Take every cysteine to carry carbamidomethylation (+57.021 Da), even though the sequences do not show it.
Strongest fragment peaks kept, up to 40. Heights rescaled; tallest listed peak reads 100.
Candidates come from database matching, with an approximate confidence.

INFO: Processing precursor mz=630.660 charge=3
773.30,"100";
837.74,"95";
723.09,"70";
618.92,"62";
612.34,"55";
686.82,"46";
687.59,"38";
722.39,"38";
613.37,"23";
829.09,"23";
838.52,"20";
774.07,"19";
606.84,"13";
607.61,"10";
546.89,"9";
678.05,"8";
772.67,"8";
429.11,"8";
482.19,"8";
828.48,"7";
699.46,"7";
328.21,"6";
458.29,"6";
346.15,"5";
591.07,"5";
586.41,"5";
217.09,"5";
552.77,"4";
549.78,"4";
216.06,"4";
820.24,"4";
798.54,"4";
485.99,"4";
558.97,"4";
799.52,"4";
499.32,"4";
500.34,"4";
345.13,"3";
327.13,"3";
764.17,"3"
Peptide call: TN[Deamidated]ETACNQTAVIKPLTK (confidence 0.45); TNETACN[Deamidated]QTAVIKPLTK (confidence 0.35)
Localization is not certain.
Measured neutral mass: 1888.958 Da
Annotated peaks for the first candidate: 773.30 y14++ | 837.74 y15++ | 686.82 y12++ | 722.39 y13++ | 606.84 y11++ | 546.89 b10++ | 429.11 b4-H2O | 699.46 y6 | 458.29 y4 | 346.15 b3 | 586.41 y5 | 217.09 b2 | 549.78 y10++ | 798.54 y7 | 485.99 y9++

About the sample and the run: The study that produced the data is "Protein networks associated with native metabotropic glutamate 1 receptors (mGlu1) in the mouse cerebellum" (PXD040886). The origin of the sample is Mus musculus. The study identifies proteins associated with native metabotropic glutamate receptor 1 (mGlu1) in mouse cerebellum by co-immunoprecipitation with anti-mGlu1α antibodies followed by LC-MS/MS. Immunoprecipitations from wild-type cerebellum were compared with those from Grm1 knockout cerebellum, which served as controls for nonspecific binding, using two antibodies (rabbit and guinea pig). Proteins were proteolysed with trypsin. Spectra were acquired by CID fragmentation; the instrument was LTQ Orbitrap. Fragments were measured at unit resolution, so match them within 0.5 m/z.